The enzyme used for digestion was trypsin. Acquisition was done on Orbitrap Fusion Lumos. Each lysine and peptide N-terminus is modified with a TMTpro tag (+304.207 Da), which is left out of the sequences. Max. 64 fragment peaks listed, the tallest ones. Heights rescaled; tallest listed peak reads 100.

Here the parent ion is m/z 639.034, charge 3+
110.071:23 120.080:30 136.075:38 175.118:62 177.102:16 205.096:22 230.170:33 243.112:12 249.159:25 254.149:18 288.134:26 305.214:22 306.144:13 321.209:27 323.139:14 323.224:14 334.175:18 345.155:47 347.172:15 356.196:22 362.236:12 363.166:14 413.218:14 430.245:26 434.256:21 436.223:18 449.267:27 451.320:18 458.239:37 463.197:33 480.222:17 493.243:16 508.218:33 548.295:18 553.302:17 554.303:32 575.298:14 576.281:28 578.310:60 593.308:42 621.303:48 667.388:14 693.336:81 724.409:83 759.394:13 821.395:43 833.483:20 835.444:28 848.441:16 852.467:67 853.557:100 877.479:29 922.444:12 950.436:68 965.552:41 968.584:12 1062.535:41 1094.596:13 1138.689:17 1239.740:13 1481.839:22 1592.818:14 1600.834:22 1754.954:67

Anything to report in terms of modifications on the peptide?
Modifications to report: none.

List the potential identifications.
ENQTAVDVFKR
ID confidence: 99%

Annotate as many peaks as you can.
853.557: y_4; 175.118: y_1; 1062.535: b_7; 120.080: imm F; 1481.839: y_10; 305.214: intact tag; 434.256: b_1; 548.295: b_2; 1138.689: y_7; 848.441: b_5; 759.394: b_4-H2O; 1239.740: y_8; 968.584: y_5